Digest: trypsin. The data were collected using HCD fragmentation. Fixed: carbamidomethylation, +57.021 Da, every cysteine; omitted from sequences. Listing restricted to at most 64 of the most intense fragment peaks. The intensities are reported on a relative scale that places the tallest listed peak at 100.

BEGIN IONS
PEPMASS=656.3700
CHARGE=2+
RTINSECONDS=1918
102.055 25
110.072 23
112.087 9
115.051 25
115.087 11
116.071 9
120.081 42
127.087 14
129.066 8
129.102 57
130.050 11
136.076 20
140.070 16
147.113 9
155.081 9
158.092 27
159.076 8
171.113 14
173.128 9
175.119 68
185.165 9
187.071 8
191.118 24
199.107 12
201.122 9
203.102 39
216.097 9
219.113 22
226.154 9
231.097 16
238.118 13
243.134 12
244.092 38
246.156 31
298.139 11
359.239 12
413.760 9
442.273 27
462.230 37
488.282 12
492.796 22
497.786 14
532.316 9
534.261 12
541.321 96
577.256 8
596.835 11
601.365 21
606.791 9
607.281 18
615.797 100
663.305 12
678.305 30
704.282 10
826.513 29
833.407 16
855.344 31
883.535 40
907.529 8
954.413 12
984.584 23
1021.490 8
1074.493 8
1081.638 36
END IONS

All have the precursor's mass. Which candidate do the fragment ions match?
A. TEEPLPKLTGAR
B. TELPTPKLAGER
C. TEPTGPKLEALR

C
The number of matched b and y ions is 5 for A, 4 for B and 13 for C.

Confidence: very high, 99%
Ions assigned: 102.055 imm. E; 112.087 imm. R-NH3; 158.092 y1-NH3; 175.119 y1; 203.102 a2; 231.097 b2; 359.239 y3; 413.760 y7^2; 442.273 y8^2; 488.282 y4; 492.796 y9^2; 532.316 y10-H2O^2; 541.321 y10^2; 596.835 y11-H2O^2; 601.365 y5; 826.513 y7; 883.535 y8; 984.584 y9; 1081.638 y10